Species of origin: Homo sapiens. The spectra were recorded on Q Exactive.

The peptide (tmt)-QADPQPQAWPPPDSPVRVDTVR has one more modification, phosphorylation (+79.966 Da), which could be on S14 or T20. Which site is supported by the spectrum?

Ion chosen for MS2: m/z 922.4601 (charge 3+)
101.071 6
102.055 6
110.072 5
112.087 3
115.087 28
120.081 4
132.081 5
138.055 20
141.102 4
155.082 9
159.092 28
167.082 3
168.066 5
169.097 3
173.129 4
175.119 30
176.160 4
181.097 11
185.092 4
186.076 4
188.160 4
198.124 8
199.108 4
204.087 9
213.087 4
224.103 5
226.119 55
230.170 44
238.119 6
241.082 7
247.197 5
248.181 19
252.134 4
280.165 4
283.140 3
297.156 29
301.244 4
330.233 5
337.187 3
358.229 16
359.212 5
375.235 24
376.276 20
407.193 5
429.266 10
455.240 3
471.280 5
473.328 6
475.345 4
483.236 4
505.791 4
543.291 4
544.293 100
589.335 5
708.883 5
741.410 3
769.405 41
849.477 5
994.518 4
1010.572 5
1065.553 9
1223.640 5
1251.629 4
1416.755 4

The modification is assigned to S14: (tmt)-QADPQPQAWPPPDS(ph)PVRVDTVR. It is S14, and not T20, that fits y3+ at 375.235, y8++ at 471.280 and y5+ at 589.335.

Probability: 0.99
Annotated peaks: 175.119 (y1+) | 375.235 (y3+) | 589.335 (y5+) | 471.280 (y8++) | 358.229 (b1+) | 429.266 (b2+) | 544.293 (b3+) | 769.405 (b5+) | 994.518 (b7+) | 1065.553 (b8+) | 1251.629 (b9+) | 1010.572 (y9-H3PO4+) | 505.791 (y9-H3PO4++) | 1416.755 (y13-H3PO4+) | 708.883 (y13-H3PO4++) | 330.233 (a1+) | 741.410 (a5+) | 1223.640 (a9+) | 185.092 (int(DP-CO)) | 198.124 (int(PQ-CO)) | 213.087 (int(DP)) | 226.119 (int(PQ)) | 297.156 (int(PQA)) | 407.193 (int(PPPD)) | 483.236 (int(PQAW)) | 101.071 (imm(Q)) | 112.087 (imm(R-NH3)) | 159.092 (imm(W)) | 230.170 (cleaved tag)